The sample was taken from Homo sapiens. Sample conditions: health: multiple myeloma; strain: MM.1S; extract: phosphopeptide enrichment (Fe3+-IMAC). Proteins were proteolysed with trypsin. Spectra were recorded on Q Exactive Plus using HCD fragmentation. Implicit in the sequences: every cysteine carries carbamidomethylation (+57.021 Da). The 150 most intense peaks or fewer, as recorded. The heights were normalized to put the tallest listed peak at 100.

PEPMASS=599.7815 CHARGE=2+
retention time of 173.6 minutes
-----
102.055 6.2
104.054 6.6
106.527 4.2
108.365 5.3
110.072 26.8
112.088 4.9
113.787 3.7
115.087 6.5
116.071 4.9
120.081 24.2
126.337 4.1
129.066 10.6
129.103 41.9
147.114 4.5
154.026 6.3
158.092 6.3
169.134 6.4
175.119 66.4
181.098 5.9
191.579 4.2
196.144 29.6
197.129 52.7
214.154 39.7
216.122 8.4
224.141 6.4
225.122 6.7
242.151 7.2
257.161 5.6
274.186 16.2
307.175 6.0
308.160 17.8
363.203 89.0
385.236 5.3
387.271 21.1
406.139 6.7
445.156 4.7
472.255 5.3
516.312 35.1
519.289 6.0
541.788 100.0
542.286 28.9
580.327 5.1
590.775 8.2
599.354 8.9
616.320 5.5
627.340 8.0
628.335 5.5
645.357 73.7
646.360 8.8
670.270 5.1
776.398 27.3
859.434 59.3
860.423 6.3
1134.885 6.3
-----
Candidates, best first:
- QIT(+79.97)MEELVR | 0.99
Theoretical neutral mass: 1197.5465 Da; Precursor error: +1.6 ppm; Share of listed intensity explained: 44%; Bonds covered: 7 of 8; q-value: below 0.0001; Source protein: Plectin (PLEC, Q15149); Residues: 4028-4036; Taxon: Homo sapiens; Observed mass: 1197.548 Da; Stretches of unproven order: Q1-I2
Fragment matches:
102.055 → immonium E
104.054 → immonium M
112.088 → immonium R-NH3
158.092 → y1-NH3
175.119 → y1
214.154 → a2
224.141 → b2-H2O
225.122 → b2-NH3
242.151 → b2
257.161 → y2-NH3
274.186 → y2
387.271 → y3
406.139 → b3-NH3
516.312 → y4
590.775 → parent-H2O 2+
627.340 → y5-H2O
628.335 → y5-NH3
645.357 → y5
646.360 → y5 M+1
776.398 → y6
859.434 → y7-H3PO4